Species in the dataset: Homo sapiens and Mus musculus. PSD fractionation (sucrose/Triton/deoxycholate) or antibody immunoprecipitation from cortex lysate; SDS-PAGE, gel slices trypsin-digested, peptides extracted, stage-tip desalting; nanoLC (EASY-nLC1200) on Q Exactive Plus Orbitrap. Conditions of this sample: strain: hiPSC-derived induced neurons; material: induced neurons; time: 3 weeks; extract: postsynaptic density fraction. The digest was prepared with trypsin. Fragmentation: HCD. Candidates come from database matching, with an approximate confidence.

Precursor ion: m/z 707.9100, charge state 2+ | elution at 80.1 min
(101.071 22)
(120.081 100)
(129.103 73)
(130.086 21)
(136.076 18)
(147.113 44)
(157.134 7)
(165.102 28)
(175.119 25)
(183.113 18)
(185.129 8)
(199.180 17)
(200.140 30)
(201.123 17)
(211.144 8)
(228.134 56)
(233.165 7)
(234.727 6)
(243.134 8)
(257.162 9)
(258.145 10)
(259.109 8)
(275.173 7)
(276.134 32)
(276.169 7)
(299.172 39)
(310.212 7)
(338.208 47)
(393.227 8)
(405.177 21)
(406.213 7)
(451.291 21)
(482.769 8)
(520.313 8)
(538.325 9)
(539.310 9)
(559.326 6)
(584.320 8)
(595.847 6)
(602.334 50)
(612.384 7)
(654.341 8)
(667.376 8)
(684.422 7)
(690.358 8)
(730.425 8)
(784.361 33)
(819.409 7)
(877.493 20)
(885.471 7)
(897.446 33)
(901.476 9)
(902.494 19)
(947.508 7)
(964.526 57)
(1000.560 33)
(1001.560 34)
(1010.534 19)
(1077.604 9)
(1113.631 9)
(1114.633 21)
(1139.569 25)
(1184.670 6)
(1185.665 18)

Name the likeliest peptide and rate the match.
- [Gln->pyro-Glu]-QLLLSFKPVMQK [99%]

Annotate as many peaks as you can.
* 101.071 = Imm-Q
* 120.081 = Imm-F
* 129.103 = y1-H2O
* 130.086 = y1-NH3
* 147.113 = y1
* 257.162 = y2-H2O
* 258.145 = y2-NH3
* 275.173 = y2
* 310.212 = a3
* 338.208 = b3
* 406.213 = y3
* 451.291 = b4
* 482.769 = y8++
* 520.313 = b5-H2O
* 538.325 = b5
* 539.310 = y9++
* 595.847 = y10++
* 602.334 = y5
* 667.376 = b6-H2O
* 730.425 = y6
* 877.493 = y7
* 947.508 = y8-NH3
* 964.526 = y8
* 1077.604 = y9
Another precursor seems to contribute: FQELIFEDFAR, 2+, precursor 707.85. Ions: y1 175.119, b2 276.134, y3 393.227, b3 405.177, y6 784.361, y7 897.446, y8 1010.534, y9 1139.569